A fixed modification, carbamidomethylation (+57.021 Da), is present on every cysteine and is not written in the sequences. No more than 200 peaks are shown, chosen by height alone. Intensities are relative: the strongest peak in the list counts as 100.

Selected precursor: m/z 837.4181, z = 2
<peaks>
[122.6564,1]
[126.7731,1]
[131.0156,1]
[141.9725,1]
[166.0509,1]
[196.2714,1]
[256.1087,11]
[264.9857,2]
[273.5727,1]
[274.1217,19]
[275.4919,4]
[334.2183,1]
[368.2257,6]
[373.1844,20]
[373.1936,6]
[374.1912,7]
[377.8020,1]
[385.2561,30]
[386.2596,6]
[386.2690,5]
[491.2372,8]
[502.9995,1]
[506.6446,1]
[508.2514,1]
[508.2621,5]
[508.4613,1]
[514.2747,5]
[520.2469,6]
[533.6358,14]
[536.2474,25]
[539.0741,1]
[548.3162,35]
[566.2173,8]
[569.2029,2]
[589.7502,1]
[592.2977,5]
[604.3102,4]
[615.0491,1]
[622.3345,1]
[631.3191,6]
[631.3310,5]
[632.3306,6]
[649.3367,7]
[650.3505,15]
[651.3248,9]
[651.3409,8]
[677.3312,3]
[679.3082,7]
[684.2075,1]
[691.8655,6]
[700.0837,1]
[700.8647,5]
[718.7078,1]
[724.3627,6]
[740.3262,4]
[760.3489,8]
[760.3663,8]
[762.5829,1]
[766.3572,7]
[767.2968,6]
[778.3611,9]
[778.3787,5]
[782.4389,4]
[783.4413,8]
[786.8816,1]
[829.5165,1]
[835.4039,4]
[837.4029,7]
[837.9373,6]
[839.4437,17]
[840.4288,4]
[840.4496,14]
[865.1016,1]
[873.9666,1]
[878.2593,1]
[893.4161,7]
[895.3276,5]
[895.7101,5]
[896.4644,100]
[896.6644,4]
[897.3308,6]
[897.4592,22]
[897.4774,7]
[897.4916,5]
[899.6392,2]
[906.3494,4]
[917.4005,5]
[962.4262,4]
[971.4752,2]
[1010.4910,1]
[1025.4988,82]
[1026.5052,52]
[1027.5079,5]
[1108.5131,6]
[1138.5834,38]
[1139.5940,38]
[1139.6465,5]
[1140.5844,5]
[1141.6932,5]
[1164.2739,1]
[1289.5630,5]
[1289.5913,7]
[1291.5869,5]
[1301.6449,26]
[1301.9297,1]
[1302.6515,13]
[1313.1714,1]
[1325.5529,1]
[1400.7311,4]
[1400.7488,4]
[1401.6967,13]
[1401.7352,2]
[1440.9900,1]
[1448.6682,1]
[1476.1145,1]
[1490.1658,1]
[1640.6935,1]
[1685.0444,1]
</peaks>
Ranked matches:
  SWVYLEGGSFYPIR (near certain)
Modified residues: none; Elemental formula: C81H112N18O21; Intensity explained: 64%; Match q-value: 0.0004; Protein match: PA14 domain-containing protein (DAPK24_018850, A0AAV5R1L6); Species: Pichia kluyveri; Observed mass: 1672.822 Da
Fragment ions: b2-H2O 256.1087; b2 274.1217; y3-NH3 368.2257; b3 373.1844; b3 13C 374.1912; y3 385.2561; y3 13C 386.2596; b4 536.2474; y4 548.3162; b5-H2O 631.3191; b5 649.3367; y11(2+) 651.3248; y12-H2O(2+) 691.8655; y12(2+) 700.8647; b6-H2O 760.3663; b6 778.3787; b7 835.4039; y7 839.4437; y7 13C 840.4496; y8 896.4644; y9 1025.4988; y9 13C 1026.5052; y9 13C2 1027.5079; b10-H2O 1108.5131; y10 1138.5834; y10 13C 1139.5940; b11 1289.5913; y11 1301.6449; y11 13C 1302.6515; y12 1400.7311; y12 13C 1401.7352

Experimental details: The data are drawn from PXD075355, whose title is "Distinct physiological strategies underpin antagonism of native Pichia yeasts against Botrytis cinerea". Species listed for the study: Pichia kudriavzevii and Pichia kluyveri. Experimental condition: material: cells from culture; treatment: mono-culture. Digestion enzyme: trypsin. MS used: timsTOF Pro.